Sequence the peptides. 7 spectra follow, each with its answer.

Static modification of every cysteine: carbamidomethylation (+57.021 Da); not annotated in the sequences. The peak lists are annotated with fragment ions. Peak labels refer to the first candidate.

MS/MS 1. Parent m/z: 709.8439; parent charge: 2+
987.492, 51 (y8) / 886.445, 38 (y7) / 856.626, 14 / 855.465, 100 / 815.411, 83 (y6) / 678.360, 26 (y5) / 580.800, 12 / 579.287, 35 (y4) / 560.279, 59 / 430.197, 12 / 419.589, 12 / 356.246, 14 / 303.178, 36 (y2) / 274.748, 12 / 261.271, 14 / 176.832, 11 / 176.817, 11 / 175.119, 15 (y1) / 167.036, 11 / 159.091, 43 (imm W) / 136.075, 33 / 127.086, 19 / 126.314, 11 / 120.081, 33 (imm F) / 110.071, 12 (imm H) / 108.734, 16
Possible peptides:
1) TSGWTAHVFEQR	0.99
Monoisotopic mass: 1417.6739 Da; Explained intensity: 51%; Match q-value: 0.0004; Neutral mass: 1417.673 Da

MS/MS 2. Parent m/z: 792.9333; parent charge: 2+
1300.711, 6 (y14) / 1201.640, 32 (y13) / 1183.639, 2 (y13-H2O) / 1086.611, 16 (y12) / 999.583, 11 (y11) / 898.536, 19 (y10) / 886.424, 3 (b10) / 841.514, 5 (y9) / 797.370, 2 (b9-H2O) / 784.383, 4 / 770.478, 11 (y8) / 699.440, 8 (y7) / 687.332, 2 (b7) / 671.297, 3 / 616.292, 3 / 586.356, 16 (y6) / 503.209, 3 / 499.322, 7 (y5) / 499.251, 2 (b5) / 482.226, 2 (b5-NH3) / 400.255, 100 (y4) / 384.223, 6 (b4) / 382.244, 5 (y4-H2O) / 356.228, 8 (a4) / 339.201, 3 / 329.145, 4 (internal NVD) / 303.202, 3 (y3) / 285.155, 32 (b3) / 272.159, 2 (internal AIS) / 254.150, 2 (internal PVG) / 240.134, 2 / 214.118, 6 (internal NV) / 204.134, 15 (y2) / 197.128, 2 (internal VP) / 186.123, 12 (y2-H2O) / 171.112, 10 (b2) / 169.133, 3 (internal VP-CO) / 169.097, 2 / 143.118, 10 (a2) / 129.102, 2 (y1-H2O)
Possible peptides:
1) GLNVDSTGAAISVPVGK	0.99
Monoisotopic mass: 1583.8519 Da; Explained intensity: 95%; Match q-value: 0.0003; Protein's organism: Pseudomonas aeruginosa; Neutral mass: 1583.852 Da

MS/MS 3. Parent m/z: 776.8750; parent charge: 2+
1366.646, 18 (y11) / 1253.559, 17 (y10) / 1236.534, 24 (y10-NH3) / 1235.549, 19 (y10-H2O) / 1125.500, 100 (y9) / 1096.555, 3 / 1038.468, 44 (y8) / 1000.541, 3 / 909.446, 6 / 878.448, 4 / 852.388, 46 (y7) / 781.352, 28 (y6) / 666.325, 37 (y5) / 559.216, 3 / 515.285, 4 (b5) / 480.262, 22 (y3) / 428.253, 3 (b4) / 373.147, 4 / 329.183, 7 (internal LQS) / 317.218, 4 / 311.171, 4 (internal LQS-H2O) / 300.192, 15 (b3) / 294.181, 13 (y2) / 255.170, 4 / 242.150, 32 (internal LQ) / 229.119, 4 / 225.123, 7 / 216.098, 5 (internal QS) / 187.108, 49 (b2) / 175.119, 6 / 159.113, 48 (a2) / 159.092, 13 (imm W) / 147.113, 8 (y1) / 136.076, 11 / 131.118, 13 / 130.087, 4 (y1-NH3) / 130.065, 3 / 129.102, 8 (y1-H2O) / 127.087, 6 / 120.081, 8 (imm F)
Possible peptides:
1) SVLQSWADGEWFK	0.99
Monoisotopic mass: 1551.7358 Da; Explained intensity: 88%; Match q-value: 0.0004; Protein's organism: Pseudomonas aeruginosa; Neutral mass: 1551.735 Da

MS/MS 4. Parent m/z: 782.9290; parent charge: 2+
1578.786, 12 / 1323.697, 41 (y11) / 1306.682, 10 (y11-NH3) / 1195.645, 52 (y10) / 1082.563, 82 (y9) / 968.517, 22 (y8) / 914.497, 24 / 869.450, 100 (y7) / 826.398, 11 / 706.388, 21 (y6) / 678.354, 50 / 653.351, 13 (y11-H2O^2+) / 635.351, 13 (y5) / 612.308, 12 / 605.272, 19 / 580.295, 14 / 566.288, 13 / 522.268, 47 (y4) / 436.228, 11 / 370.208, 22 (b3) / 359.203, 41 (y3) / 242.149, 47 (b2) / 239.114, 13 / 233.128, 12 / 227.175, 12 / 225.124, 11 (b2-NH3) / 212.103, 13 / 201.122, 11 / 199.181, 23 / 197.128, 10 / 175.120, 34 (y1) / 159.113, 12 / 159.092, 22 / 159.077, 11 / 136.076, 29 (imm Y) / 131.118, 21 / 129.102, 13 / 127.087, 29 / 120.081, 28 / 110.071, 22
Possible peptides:
1) LQQLNVYALYPSR	0.99
Monoisotopic mass: 1563.8409 Da; Explained intensity: 58%; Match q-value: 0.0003; Neutral mass: 1563.843 Da

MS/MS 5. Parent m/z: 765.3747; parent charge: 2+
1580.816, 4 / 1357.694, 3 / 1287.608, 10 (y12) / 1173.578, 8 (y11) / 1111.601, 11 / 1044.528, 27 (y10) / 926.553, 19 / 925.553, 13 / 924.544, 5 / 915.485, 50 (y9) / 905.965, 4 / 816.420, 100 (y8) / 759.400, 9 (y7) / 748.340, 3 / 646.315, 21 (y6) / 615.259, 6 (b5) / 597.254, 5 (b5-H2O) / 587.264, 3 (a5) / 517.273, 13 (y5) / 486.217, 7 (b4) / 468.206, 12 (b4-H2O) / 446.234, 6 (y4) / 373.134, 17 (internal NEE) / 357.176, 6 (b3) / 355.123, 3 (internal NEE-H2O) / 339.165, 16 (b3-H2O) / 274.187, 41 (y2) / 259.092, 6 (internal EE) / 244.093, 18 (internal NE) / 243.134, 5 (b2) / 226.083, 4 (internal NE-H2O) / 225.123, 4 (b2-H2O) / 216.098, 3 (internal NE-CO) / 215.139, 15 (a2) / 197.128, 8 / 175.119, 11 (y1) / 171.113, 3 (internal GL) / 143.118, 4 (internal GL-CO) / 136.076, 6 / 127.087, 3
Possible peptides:
1) ELNEEVGLEAGDVR	0.99
Monoisotopic mass: 1528.7369 Da; Explained intensity: 84%; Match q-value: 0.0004; Protein's organism: Pseudomonas aeruginosa; Neutral mass: 1528.735 Da

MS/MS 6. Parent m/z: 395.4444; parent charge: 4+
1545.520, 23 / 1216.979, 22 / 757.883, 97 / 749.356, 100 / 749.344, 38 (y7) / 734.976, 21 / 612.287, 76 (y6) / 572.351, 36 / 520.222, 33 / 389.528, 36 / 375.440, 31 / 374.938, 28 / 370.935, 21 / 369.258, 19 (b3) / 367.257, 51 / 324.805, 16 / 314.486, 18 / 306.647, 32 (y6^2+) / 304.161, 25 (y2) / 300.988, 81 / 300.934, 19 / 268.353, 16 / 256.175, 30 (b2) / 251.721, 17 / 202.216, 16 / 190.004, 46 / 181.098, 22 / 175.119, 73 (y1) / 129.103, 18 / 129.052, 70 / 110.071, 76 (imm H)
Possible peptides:
1) VRIEGQM[Oxidation]HGGGHER	0.90
Monoisotopic mass: 1577.7481 Da; Explained intensity: 31%; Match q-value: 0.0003; Protein's organism: Pseudomonas aeruginosa; Neutral mass: 1577.748 Da

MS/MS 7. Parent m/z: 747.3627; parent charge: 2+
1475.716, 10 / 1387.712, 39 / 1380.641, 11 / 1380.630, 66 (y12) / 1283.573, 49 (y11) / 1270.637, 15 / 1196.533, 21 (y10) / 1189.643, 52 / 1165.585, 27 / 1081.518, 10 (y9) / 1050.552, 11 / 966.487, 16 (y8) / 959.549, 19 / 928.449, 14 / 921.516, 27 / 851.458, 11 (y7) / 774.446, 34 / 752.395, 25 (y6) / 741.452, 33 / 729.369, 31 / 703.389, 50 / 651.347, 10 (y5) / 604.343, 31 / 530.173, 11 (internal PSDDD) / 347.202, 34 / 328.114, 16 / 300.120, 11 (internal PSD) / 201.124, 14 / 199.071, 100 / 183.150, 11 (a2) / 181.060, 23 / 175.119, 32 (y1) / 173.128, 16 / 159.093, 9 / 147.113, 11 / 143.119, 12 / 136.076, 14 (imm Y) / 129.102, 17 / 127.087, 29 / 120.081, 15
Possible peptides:
1) LPSDDDVTAIYER	0.99
Monoisotopic mass: 1492.7046 Da; Explained intensity: 29%; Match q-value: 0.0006; Protein's organism: Pseudomonas aeruginosa; Neutral mass: 1492.711 Da

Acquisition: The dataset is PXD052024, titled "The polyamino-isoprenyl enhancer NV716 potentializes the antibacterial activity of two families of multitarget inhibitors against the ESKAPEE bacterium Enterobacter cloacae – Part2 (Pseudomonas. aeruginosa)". In terms of species, the sample is from Pseudomonas aeruginosa BWHPSA046. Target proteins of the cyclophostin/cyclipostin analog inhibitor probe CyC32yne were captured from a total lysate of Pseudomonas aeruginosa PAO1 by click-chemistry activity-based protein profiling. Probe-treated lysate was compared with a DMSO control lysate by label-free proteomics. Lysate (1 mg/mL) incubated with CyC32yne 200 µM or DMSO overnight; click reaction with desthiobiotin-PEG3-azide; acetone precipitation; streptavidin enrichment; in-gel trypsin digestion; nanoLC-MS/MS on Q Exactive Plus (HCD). Proteolysis was carried out with trypsin. The measurements were made on Q Exactive Plus. Fragment m/z values are singly charged equivalents where a charge could be assigned, and as recorded otherwise.